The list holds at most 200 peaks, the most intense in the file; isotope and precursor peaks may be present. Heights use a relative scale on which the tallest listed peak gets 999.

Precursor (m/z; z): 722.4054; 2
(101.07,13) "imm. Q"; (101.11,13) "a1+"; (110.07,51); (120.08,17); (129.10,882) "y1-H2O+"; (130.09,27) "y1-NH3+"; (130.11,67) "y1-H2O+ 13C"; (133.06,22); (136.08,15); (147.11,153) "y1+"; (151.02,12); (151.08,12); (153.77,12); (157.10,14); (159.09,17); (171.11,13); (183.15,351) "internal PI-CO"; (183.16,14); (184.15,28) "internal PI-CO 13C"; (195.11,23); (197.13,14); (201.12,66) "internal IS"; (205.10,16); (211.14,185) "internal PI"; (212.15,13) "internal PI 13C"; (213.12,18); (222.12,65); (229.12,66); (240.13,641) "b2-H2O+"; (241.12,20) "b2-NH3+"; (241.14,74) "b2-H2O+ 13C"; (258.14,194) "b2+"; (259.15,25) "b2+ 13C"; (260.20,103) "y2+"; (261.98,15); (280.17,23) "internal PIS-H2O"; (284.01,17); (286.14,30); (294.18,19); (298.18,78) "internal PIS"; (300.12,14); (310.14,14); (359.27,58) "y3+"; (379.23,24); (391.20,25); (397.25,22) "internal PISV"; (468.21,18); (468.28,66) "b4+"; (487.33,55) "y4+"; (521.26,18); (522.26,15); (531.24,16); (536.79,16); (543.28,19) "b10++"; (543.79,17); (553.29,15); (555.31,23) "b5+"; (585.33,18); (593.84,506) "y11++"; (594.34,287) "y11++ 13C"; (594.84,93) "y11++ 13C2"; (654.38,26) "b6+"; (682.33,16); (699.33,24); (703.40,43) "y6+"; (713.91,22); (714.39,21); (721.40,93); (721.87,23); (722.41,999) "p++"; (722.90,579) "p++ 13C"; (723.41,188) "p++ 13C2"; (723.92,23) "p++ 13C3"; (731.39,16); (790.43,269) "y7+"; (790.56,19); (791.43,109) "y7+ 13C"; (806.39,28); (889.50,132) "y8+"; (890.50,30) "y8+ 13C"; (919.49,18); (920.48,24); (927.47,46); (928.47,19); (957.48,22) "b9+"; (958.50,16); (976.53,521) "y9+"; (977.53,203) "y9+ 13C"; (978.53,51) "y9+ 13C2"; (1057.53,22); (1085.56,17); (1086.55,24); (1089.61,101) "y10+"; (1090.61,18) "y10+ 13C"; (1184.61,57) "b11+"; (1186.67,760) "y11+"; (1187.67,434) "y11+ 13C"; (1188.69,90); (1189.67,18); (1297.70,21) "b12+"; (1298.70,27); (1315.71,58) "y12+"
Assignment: KEPISVSSEQVLK
Probability correct: 0.99
Calculated monoisotopic mass: 1442.7981 Da
Error: -1.3 ppm
Cleavages seen: 11 of 12
Taxon: Homo sapiens

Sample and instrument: The sample comes from Homo sapiens. The sample: strain: K562; treatment: none (nuclear proteome); extract: nuclear extract, FASP digest; method: label-free, UPS2 spike-in. Which fragmentation method? HCD.